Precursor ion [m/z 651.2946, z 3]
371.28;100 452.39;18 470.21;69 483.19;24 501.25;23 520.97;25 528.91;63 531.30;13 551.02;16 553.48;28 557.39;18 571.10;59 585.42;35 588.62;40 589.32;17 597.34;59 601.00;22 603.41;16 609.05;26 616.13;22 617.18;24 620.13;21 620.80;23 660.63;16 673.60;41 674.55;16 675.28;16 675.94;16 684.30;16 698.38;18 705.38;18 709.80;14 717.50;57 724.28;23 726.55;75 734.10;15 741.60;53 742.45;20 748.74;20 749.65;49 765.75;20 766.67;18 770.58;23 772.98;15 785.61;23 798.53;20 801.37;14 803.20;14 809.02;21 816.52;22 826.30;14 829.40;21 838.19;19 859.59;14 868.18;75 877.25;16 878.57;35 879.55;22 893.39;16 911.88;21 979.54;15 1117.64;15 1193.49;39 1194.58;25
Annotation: 470.21 (y4+); 557.39 (y5+ +S); 816.52 (y7+ +GW(ox)); 675.94 (y11++); 726.55 (y12++ +T); 826.30 (y14++ +TV); 877.25 (y15++ +T); 501.25 (b5+); 893.39 (b8+ +TC(cam)M); 1193.49 (b11+ +ENG); 597.34 (b11++); 698.38 (b12++ +W(ox)); 741.60 (b13++ +S); 483.19 (b5-H2O+); 1194.58 (b11+ iso1)
Best hit: AQTTVTC(cam)MENGW(ox)SPTPR (90%)
Precursor mass error: +2.9 ppm
Cleavages seen: 9 of 16
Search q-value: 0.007
Source protein: Complement factor H (CFH, P08603)
Protein's organism: Homo sapiens
Residues the ladder does not order: A1-Q2, T4-V5, C7-M8, E9-N10, P14-R17

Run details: The biological source of the sample is Homo sapiens. Conditions of this sample: material: blood plasma, immunodepleted of 14 abundant proteins. Protein cleavage by trypsin. Acquisition details: instrument LTQ Orbitrap Elite, fragmentation CID. Expect fragment mass errors of up to 0.5 m/z.